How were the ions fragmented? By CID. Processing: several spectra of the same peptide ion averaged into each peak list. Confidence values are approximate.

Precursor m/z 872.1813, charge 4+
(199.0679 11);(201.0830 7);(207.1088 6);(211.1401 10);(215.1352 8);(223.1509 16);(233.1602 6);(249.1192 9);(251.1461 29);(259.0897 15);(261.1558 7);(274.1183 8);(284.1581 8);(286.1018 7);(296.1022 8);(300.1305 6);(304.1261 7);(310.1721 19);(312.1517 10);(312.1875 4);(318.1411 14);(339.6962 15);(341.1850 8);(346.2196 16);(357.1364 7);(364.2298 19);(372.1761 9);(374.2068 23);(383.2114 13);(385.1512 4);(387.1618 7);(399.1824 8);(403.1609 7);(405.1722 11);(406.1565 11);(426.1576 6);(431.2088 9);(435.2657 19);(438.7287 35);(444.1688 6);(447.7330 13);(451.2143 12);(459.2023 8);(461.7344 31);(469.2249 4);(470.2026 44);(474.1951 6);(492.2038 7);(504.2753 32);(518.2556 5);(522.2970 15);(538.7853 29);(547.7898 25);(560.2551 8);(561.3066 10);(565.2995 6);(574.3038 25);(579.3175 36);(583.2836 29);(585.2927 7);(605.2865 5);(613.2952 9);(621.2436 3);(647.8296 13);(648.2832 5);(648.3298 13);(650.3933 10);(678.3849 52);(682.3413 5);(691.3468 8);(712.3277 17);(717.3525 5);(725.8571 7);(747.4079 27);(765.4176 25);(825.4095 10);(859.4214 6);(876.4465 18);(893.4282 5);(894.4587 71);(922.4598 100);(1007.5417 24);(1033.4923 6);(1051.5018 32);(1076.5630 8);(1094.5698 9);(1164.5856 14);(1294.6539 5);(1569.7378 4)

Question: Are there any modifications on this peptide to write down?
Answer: The answer is yes: carbamidomethylation on C29.

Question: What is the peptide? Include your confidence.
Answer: HLLASGVSEISAESSFTSIEEFLEPLELC[+57.0215]YK
Confidence in the match: 0.99

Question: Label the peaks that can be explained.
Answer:
201.08,internal AE
211.14,internal PL
223.15,a2
233.16,internal FL-CO
249.12,internal FT
251.15,b2
259.09,internal EE
261.16,internal FL
274.12,internal LC[+57.0215]
310.17,y2
339.70,b7²⁺
346.22,b3-H2O
364.23,b3
372.18,internal IEE
374.21,b8-H2O²⁺
383.21,b8²⁺
385.15,internal ELC[+57.0215]-H2O
403.16,internal ELC[+57.0215]
406.16,internal EEF
431.21,internal TSIE
435.27,b4
438.73,b9-H2O²⁺
447.73,b9²⁺
459.20,internal SIEE
461.73,y7²⁺
469.22,internal EPLE
470.20,y3
504.28,b10²⁺
522.30,b5
538.79,b11-H2O²⁺
547.79,b11²⁺
561.31,b6-H2O
574.30,b12-H2O²⁺
579.32,b6
583.28,y4
613.30,internal PLELC[+57.0215]
647.83,b13²⁺
648.33,b13²⁺ isotope
650.39,a7
678.38,b7
682.34,b14-H2O²⁺
691.35,b14²⁺
712.33,y5
725.86,b15-H2O²⁺
747.41,b8-H2O
765.42,b8
825.41,y6
876.45,b9-H2O
893.43,b18-H2O²⁺
894.46,b9
922.46,y7
1007.54,b10
1033.49,y8-H2O
1051.50,y8
1076.56,b11-H2O
1094.57,b11
1164.59,y9
1294.65,b13
1569.74,y12

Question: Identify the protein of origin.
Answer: Phosphoenolpyruvate carboxylase 1 (PEP1, P04711), residues 391 to 421.